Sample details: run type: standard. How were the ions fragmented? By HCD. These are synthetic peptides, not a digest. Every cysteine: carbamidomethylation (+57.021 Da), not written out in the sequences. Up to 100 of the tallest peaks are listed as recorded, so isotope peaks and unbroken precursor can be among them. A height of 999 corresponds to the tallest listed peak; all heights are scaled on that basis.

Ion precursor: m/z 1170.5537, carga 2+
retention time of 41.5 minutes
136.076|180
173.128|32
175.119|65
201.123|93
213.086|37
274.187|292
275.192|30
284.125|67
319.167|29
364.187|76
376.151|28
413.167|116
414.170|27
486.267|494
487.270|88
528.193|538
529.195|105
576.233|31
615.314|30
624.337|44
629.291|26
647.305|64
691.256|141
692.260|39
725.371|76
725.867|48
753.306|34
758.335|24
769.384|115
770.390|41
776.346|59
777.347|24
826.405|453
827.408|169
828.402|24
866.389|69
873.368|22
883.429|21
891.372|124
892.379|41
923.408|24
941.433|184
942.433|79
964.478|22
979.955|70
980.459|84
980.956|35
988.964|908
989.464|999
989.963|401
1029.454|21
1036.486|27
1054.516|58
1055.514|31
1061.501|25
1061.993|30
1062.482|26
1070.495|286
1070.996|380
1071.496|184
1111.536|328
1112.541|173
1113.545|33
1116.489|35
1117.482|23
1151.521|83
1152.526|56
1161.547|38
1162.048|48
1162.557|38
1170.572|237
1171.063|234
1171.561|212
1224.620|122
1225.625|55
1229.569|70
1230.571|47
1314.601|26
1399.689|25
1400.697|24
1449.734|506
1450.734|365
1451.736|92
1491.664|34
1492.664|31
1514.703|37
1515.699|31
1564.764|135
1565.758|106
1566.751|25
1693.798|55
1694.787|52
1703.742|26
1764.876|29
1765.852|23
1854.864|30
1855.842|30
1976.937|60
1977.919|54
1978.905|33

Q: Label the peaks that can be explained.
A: y1 175.119, y2 274.187, y4 486.267, y5 615.314, y7 769.384, y8 826.405, y9 941.433, y10 1054.516, y11 1111.536, y12 1224.620, y14 1449.734, y14²⁺ 725.371, y15 1564.764, y16 1693.798, y19 1976.937, y19²⁺ 988.964, y20²⁺ 1070.495, b2 201.123, b3 364.187, b6 647.305, b7 776.346, b8 891.372, b10 1116.489, b11 1229.569, b14 1514.703, y19-H2O²⁺ 979.955, b6-H2O 629.291, b7-H2O 758.335, b8-H2O 873.368, a2 173.128, precursor-H2O²⁺ 1161.547, int(PD) 213.086, int(PDA) 284.125, int(YPD) 376.151, int(PDAE) 413.167, int(PDAED) 528.193, int(PQLGLD) 624.337, immonium Y 136.076, y2 isotope 275.192, int(PDAE) isotope 414.170, y4 isotope 487.270, int(PDAED) isotope 529.195, y14²⁺ isotope 725.867, y7 isotope 770.390, b7 isotope 777.347, y8 isotope 827.408, b8 isotope 892.379, y9 isotope 942.433, y19-H2O²⁺ isotope 980.459, y19-H2O²⁺ 2nd isotope 980.956, y19²⁺ isotope 989.464, y19²⁺ 2nd isotope 989.963, y10 isotope 1055.514, y20²⁺ isotope 1070.996, y20²⁺ 2nd isotope 1071.496, y11 isotope 1112.541, y11 2nd isotope 1113.545, b10 isotope 1117.482, precursor-H2O²⁺ isotope 1162.048, precursor-H2O²⁺ 2nd isotope 1162.557, y12 isotope 1225.625, b11 isotope 1230.571, y14 isotope 1450.734, y14 2nd isotope 1451.736, b14 isotope 1515.699, y15 isotope 1565.758, y15 2nd isotope 1566.751, y16 isotope 1694.787

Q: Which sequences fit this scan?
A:
1) SLYPDAEDPQLGLDGPGEPDVR, probability 0.99

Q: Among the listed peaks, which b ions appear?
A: b2, b3, b6, b7, b8, b10, b11 and b14.

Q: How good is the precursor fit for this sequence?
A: Referenced to the computed m/z of 1170.5531, the error is +0.5 ppm.

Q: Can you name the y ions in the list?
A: y1, y2, y4, y5, y7, y8, y9, y10, y11, y12, y14, y15, y16, y19 and y20.